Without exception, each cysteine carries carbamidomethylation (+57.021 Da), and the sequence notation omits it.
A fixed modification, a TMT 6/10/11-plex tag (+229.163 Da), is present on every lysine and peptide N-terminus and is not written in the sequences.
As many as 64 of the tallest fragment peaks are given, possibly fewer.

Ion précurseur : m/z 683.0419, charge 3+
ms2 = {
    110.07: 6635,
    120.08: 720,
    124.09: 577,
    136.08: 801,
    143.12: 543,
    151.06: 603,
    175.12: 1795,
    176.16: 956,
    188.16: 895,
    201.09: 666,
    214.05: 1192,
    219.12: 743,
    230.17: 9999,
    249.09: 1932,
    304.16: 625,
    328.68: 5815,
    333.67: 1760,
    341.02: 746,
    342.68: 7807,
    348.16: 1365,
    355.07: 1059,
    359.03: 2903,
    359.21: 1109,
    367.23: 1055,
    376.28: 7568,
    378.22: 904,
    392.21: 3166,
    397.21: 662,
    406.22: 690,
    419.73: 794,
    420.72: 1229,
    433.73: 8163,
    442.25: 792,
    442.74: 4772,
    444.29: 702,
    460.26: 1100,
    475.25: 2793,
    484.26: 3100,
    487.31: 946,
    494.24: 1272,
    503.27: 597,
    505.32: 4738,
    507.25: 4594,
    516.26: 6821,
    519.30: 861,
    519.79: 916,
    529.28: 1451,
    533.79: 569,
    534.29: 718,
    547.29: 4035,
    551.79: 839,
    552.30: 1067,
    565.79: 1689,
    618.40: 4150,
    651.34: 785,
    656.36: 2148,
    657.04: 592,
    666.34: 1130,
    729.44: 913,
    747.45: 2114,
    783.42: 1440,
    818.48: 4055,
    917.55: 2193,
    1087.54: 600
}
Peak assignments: 376.28 [y1 +K]; 505.32 [y2 +E]; 618.40 [y3 +L]; 747.45 [y4 +E]; 818.48 [y5 +A]; 917.55 [y6 +V]; 359.21 [b1 +E]; 460.26 [b2 +T]; 547.29 [b3 +S]; 342.68 [b4²⁺ +H]; 783.42 [b5 +V]; 392.21 [b5²⁺]; 442.74 [b6²⁺ +T]; 516.26 [b7²⁺ +M[+15.9949]]; 565.79 [b8²⁺ +V]; 487.31 [y2-H2O]; 729.44 [y4-H2O]; 442.25 [b2-H2O]; 529.28 [b3-H2O]; 666.34 [b4-H2O]; 333.67 [b4-H2O²⁺]; 433.73 [b6-H2O²⁺]; 507.25 [b7-H2O²⁺]; 519.30 [a3]; 201.09 [internal AE]; 249.09 [internal TM[+15.9949]]; 348.16 [internal VTM[+15.9949]]; 110.07 [immonium H]; 230.17 [tag ion]
First choice: ETSHVTM[+15.9949]VVAELEK (0.99)
Calculated mass: 2046.1073 Da | Precursor mass error: -1.7 ppm | Bonds covered: 13 of 13 | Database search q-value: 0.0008 | Protein: E3 ubiquitin-protein transferase MAEA (Maea, Q4VC33) | Precursor neutral mass: 2046.104 Da | Residues whose order the peaks leave open: none

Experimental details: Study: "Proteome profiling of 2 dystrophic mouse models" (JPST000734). The sample comes from Mus musculus. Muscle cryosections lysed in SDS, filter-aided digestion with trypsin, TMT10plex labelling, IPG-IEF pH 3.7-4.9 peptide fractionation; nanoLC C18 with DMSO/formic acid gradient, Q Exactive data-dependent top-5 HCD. Sample conditions: strain: C57BL/6 background; material: tibialis anterior muscle; health: mixed: healthy and Duchenne muscular dystrophy models; time: 16 weeks of age; multiplexed genotypes: wild type, mdx, mdx52 (3 mice each); fraction: IEF fraction 69. Proteolytic enzyme: trypsin. The measurements used Q Exactive as the mass spectrometer and HCD for fragmentation.